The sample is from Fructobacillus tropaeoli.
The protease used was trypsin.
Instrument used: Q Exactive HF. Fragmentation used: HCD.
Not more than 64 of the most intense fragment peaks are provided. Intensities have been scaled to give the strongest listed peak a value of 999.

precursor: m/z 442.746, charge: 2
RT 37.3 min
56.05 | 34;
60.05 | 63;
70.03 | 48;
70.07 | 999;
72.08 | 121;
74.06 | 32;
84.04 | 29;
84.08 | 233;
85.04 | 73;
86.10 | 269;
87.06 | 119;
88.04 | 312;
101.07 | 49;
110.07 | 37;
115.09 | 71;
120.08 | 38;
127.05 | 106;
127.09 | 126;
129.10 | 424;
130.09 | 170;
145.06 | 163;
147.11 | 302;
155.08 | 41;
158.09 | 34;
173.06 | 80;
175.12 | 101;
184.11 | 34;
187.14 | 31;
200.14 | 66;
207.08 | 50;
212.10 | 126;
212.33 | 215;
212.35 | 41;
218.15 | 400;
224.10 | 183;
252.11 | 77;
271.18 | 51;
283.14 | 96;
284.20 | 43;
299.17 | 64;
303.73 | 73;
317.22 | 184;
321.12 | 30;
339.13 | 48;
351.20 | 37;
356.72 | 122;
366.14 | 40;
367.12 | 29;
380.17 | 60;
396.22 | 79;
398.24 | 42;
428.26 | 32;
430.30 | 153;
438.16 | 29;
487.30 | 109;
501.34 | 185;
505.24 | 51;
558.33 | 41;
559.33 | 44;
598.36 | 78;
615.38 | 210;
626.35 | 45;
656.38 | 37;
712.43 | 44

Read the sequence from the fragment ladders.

The precursor ion (m/z 442.746, charge 2+) has a neutral mass of 883.477 Da.

The y series is read from the C-terminus and starts from water plus a proton (19.018):
y1 147.11: +128.09 = K
y2 218.15: +71.04 = A
y3 317.22: +99.07 = V
y4 430.30: +113.08 = L/I
y5 501.34: +71.04 = A
y6 615.38: +114.04 = N
y7 712.43: +97.05 = P
Gap between the last y ion and the whole peptide (MH+): 172.05 = a gap consistent with D + G

What the steps support is (172.05 Da)PNALVAK; they leave the rest open. I and L are not distinguished.

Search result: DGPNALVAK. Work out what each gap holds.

The gap of 172.05 is DG, calculated 172.048.
Peptide mass: 883.476 Da (calculated).

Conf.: firm
Annotation: y1 = 147.11, y2 = 218.15, y3 = 317.22, y4 = 430.30, y5 = 501.34, y6 = 615.38, y7 = 712.43, y7++ = 356.72, b2 = 173.06, y1-H2O = 129.10, y1-NH3 = 130.09, y2-H2O = 200.14, y6-NH3 = 598.36, b4-H2O = 366.14, b4-NH3 = 367.12, b5-NH3 = 438.16, a1 = 88.04, a2 = 145.06, int(GP-CO) = 127.09, int(GP) = 155.08, int(PN-CO) = 184.11, int(PN) = 212.10, int(PNA) = 283.14, int(ALV) = 284.20, int(NAL) = 299.17, int(PNAL) = 396.22, int(NALV) = 398.24, imm P = 70.07, imm V = 72.08, imm K-NH3 = 84.08, imm L/I = 86.10, imm N = 87.06